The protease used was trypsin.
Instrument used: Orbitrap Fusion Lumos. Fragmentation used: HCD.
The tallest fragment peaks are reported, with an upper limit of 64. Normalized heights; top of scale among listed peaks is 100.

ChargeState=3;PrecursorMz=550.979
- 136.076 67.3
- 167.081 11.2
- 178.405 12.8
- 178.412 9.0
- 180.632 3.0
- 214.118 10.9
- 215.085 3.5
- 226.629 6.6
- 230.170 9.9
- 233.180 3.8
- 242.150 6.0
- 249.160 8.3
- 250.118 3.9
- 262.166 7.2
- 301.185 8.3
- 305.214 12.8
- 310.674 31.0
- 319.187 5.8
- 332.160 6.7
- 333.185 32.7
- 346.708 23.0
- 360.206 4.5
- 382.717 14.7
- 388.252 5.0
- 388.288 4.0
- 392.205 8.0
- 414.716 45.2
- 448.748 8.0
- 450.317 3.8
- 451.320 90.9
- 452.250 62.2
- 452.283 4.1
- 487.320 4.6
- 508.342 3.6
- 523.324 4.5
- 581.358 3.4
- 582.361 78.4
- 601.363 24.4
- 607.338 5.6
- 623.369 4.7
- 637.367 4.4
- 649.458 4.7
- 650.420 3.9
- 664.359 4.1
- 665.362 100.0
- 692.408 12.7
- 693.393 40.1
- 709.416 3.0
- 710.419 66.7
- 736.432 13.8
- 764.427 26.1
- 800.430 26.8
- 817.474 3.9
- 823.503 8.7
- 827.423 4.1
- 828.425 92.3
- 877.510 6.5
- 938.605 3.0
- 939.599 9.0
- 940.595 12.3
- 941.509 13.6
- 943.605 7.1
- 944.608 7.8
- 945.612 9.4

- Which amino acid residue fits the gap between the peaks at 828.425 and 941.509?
  The spacing comes out at 113.084. That corresponds to leucine or isoleucine (L/I), residue mass 113.084.

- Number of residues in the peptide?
  It has 8 residues.

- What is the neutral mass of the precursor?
  Neutral mass = 3 × (m/z − 1.00728) = 1649.915 Da.

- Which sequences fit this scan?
  1. [+304.2071]-M[+15.9949]VNYIQMK[+304.2071], 0.99

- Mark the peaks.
  Y immonium (136.076) | int VN (214.118) | int IQ (242.150) | whole tag (305.214) | y1 (451.320) | b1 (452.250) | b2-CH4SO (487.320) | a2 (523.324) | y2 (582.361) | b3-CH4SO (601.363) | a3 (637.367) | b3 (665.362) | y3-H2O (692.408) | y3-NH3 (693.393) | y3 (710.419) | b4-CH4SO (764.427) | a4 (800.430) | y4 (823.503) | b4 (828.425) | b5-CH4SO (877.510) | b5 (941.509)

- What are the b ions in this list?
  b1, b3, b4 and b5.